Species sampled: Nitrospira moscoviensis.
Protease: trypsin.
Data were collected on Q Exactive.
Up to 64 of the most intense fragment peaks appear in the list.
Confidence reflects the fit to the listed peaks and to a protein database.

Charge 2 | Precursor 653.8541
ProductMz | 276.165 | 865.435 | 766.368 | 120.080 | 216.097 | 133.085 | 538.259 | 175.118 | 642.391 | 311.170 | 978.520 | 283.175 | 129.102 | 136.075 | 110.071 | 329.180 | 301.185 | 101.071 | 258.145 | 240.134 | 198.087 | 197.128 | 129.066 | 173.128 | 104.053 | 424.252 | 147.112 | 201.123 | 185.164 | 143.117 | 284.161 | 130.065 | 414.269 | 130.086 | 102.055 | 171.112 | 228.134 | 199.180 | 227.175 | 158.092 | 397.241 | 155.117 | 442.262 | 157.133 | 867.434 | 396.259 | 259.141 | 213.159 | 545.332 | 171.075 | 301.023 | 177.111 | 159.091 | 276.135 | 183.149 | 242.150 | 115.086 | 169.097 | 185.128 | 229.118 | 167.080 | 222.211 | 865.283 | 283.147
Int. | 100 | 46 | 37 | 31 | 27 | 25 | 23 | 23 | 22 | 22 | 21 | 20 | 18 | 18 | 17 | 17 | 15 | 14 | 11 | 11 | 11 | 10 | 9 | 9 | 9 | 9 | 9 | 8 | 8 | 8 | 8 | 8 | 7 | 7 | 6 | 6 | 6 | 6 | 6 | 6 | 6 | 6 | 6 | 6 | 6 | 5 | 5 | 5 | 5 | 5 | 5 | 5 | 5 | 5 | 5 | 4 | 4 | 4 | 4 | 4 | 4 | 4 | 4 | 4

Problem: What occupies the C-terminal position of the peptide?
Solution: R (arginine).

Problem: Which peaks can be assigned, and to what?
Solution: [(101.071, "a2"), (120.080, "immonium F"), (129.066, "b2"), (158.092, "y1-NH3"), (173.128, "internal SL-CO"), (175.118, "y1"), (185.164, "internal LV-CO"), (198.087, "b3-H2O"), (199.180, "internal LL-CO"), (201.123, "internal SL"), (213.159, "internal LV"), (216.097, "b3"), (227.175, "internal LL"), (229.118, "internal LD"), (240.134, "internal GSL-H2O"), (258.145, "internal GSL"), (259.141, "y2-NH3"), (276.165, "y2"), (301.185, "a4"), (311.170, "b4-H2O"), (329.180, "b4"), (414.269, "a5"), (424.252, "b5-H2O"), (442.262, "b5"), (538.259, "y4"), (766.368, "y6"), (865.435, "y7"), (978.520, "y8")]

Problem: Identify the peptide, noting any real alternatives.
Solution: AGSLLVLDFDTR
Est. probability: 0.99
Lower-ranked matches: none found